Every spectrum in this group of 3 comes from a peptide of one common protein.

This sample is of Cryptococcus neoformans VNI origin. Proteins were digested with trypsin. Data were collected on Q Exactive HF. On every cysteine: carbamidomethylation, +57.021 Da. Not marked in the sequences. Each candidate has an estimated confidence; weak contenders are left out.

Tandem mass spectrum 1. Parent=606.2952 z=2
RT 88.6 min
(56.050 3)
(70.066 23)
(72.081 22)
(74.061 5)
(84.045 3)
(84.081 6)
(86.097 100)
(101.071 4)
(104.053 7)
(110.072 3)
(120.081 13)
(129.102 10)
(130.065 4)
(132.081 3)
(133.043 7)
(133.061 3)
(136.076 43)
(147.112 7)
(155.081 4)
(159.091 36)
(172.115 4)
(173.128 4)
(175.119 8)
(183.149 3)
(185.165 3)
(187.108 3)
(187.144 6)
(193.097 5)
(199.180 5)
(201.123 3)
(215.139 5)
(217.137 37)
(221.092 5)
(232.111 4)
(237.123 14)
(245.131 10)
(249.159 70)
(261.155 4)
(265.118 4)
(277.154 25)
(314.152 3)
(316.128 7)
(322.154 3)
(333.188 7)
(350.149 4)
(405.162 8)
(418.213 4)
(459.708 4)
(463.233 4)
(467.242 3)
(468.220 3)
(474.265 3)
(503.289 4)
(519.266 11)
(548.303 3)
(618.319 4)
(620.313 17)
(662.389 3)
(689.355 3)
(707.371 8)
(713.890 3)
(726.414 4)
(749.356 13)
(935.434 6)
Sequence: LYWETWSAR
How sure: secure
Close rivals: none
Fragment assignments: 74.06 [immonium T], 84.05 [immonium E-H2O], 86.10 [immonium L/I], 136.08 [immonium Y], 159.09 [immonium W], 175.12 [y1], 249.16 [a2], 277.15 [b2], 316.13 [int(WE)], 322.15 [int(YW-CO)], 333.19 [y3], 350.15 [int(YW)], 459.71 [y7-NH3^2], 463.23 [b3], 468.22 [y7^2], 519.27 [y4], 620.31 [y5], 749.36 [y6], 935.43 [y7]

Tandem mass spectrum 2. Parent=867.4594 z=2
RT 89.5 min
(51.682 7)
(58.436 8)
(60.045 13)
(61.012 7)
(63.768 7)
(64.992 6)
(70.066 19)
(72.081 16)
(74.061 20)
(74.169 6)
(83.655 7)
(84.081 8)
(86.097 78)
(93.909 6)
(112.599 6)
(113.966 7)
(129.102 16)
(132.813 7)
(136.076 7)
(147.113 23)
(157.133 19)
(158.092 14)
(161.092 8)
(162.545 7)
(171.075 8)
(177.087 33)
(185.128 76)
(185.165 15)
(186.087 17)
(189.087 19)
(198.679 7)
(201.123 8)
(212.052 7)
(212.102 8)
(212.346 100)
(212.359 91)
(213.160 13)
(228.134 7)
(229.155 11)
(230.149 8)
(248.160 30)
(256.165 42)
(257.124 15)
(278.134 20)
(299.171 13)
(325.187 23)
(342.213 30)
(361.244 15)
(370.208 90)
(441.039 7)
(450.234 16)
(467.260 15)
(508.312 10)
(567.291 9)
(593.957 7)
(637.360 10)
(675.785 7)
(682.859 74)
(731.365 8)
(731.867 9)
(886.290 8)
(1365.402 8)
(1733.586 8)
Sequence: LAANPPEEFKEFLTK
How sure: secure
Close rivals: none
Fragment assignments: 70.07 [immonium P], 74.06 [immonium T], 84.08 [immonium K-NH3], 86.10 [immonium L/I], 129.10 [y1-H2O], 147.11 [y1], 157.13 [a2], 158.09 [int(AN-CO)], 185.13 [b2], 186.09 [int(AN)], 212.10 [int(NP)], 230.15 [y2-H2O], 248.16 [y2], 256.17 [b3], 257.12 [int(AAN)], 342.21 [a4], 361.24 [y3], 370.21 [b4], 450.23 [b5-NH3], 467.26 [b5], 508.31 [y4], 637.36 [y5], 682.86 [y11^2], 731.37 [y12-NH3^2], 731.87 [y12-NH3^2 isotope]

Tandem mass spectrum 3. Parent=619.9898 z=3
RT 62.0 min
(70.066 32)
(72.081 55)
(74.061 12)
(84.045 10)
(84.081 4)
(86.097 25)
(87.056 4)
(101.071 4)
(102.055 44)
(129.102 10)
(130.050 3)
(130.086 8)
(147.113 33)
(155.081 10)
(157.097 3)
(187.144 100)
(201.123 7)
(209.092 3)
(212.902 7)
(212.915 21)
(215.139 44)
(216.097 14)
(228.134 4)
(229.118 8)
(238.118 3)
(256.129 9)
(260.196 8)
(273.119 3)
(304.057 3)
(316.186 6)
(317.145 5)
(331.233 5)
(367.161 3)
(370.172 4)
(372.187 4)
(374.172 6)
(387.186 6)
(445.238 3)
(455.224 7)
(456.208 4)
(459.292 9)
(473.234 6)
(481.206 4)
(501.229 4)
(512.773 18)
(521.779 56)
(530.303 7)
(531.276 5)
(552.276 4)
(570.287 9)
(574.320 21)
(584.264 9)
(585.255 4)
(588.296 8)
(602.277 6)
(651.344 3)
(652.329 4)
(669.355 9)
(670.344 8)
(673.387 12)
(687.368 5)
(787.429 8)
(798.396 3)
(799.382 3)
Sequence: TITNTGVEPGTNVDQAIK
How sure: secure
Close rivals: none
Fragment assignments: 70.07 [immonium P], 72.08 [immonium V], 74.06 [y1^2], 84.05 [immonium E-H2O], 84.08 [immonium K-NH3], 86.10 [immonium L/I], 87.06 [immonium N], 101.07 [immonium Q], 102.06 [immonium E], 129.10 [y1-H2O], 130.09 [y1-NH3], 147.11 [y1], 155.08 [int(PG)], 157.10 [int(GV)], 187.14 [a2], 201.12 [int(VE-CO)], 215.14 [b2], 216.10 [int(TN)], 229.12 [int(VE)], 238.12 [int(PGT-H2O)], 256.13 [int(PGT)], 260.20 [y2], 273.12 [int(NTG)], 316.19 [b3], 317.15 [int(TNT)], 331.23 [y3], 370.17 [int(PGTN)], 372.19 [int(NTGV)], 387.19 [int(TGVE)], 459.29 [y4], 512.77 [y10-H2O^2], 521.78 [y10^2], 531.28 [b5], 570.29 [b6-H2O], 574.32 [y5], 584.26 [int(PGTNVD)], 588.30 [b6], 669.36 [b7-H2O], 670.34 [b7-NH3], 673.39 [y6], 687.37 [b7], 787.43 [y7], 798.40 [b8-H2O], 799.38 [b8-NH3]

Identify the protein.
GST N-terminal domain-containing protein (CNAG_00139, J9VG04).

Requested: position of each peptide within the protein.
LAANPPEEFKEFLTK (145-159), TITNTGVEPGTNVDQAIK (234-251), LYWETWSAR (268-276).

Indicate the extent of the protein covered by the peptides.
Covered: 42 of 285 residues = 15%.